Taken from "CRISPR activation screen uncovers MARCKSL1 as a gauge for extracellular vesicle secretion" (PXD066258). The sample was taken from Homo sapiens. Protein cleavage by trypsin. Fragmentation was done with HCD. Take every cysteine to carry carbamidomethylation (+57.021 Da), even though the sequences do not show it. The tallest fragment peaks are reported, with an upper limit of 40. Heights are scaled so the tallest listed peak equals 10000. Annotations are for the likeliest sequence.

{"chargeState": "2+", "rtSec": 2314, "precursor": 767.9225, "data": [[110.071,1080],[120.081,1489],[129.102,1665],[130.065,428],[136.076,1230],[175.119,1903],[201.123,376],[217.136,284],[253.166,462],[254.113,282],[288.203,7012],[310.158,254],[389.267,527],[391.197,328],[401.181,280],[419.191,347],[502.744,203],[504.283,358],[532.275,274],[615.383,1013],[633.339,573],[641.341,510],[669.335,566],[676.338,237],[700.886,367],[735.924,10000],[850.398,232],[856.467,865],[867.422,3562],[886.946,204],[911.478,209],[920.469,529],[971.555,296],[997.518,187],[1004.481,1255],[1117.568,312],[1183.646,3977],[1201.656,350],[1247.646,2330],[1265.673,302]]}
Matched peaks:
mz,ion
120.081,immonium F
175.119,y(1)
253.166,b(2)-NH3
288.203,y(2)
389.267,a(3)
615.383,y(5)
633.339,y(10)²⁺
735.924,precursor-CH4SO²⁺
856.467,b(7)-CH4SO
920.469,b(7)
971.555,y(8)
1183.646,b(10)-CH4SO
1201.656,y(10)-CH4SO
1247.646,b(10)
1265.673,y(10)
Hits:
1) IRFM[Oxidation]LQDVIDLR (confidence 45%)
2) IRFM[Oxidation]LQDVLDLR (confidence 45%)
Observed mass: 1533.830 Da